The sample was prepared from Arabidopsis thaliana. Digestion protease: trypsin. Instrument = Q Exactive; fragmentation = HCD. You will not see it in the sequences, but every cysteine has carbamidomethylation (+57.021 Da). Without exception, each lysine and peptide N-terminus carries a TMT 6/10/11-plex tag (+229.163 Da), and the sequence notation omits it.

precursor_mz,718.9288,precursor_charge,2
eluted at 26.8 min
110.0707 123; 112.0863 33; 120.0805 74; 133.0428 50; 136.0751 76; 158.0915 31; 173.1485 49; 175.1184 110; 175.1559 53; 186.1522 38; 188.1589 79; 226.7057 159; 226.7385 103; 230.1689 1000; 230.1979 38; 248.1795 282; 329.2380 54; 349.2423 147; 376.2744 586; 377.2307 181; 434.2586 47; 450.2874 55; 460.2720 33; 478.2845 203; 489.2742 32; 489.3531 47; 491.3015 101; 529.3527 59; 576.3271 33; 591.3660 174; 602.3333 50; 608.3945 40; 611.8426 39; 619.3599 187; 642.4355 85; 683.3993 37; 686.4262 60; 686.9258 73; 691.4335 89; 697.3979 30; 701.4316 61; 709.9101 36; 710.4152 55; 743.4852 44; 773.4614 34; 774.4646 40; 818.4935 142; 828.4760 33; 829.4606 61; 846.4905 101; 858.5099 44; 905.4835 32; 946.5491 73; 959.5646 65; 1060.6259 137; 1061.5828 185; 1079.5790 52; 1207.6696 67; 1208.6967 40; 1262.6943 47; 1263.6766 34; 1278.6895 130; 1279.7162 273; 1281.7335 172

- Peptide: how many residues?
  8 residues.

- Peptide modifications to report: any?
  No.

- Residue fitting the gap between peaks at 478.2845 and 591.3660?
  Subtraction gives 113.0815, which matches the residue mass of leucine or isoleucine (L/I) (113.0841).

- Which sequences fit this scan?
  FTLQVQDK (firm)

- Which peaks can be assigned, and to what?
  376.2744,y1
491.3015,y2
619.3599,y3
846.4905,y5
959.5646,y6
1060.6259,y7
377.2307,b1
478.2845,b2
591.3660,b3
818.4935,b5
946.5491,b6
1061.5828,b7
602.3333,y3-NH3
828.4760,y5-H2O
829.4606,y5-NH3
460.2720,b2-H2O
701.4316,b4-H2O
349.2423,a1
450.2874,a2
709.9101,parent-H2O²⁺
710.4152,parent-NH3²⁺
120.0805,Imm-F
230.1689,cleaved tag

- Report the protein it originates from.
  Thiohydroximate-O-sulfate sulfur/sulfate-lyase (nitrile-forming) NSP4 (NSP4, O04316), residues 113 to 120; the same sequence is also encoded elsewhere (other genes: 5).